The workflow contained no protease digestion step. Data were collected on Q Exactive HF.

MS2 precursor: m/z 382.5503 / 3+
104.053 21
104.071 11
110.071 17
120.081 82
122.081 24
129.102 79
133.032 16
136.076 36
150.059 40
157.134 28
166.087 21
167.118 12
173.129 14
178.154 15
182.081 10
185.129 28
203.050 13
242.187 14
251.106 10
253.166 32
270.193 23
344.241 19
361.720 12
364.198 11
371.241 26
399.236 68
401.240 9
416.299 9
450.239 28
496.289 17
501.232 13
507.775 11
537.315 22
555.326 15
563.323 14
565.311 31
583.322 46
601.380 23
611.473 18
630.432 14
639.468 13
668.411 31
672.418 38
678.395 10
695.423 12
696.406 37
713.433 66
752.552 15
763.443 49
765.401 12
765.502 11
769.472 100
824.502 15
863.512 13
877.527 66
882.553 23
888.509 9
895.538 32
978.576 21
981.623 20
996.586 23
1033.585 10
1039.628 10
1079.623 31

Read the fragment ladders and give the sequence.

The precursor is at m/z 382.5503, its charge is 3+, and its neutral mass is 1144.629 Da.

y series from the C-terminal end, starting value H2O + H+ (19.018):
y1 150.059: +131.041 = M
y2 251.106: +101.047 = T
y4 450.239: +199.133 = a gap (could be A + K, in either order)
y5 563.323: +113.084 = L/I
Whole peptide (MH+) minus the last y ion: 582.31 = an unassigned stretch

Beginning at a proton (1.007), read the b ions from the N-terminus:
b2 270.193: +269.186 = a gap (could be L/I + R, in either order)
b3 399.236: +129.043 = E
b4 496.289: +97.053 = P
b5 583.322: +87.033 = S
b6 696.406: +113.084 = L/I
b7 824.502: +128.096 = K
b8 895.538: +71.036 = A
b9 996.586: +101.048 = T
The whole peptide (MH+ - H2O) lies 131.04 above the last b ion, matching M

Sequence with mass gaps: [gap 269.186]EPSLKATM. L = Leu or Ile.

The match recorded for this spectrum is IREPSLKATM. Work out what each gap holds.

The gap of 269.186 is IR, calculated 269.185.
Its calculated mass is 1144.627 Da, and the precursor gives 1144.629.

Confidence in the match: 99%
Fragment assignments:
ion	m/z
b3	399.236
b8-H2O	877.527
b5	583.322
y1	150.059
b6	696.406
b2-NH3	253.166
b8	895.538
a6	668.411
b5-H2O	565.311
y4	450.239
a3	371.241
b9	996.586
b2	270.193
b9-H2O	978.576
M immonium	104.053
b4	496.289
b7	824.502
a5	555.326
y5	563.323
y9-H2O^2+	507.775
b6-H2O	678.395
y2	251.106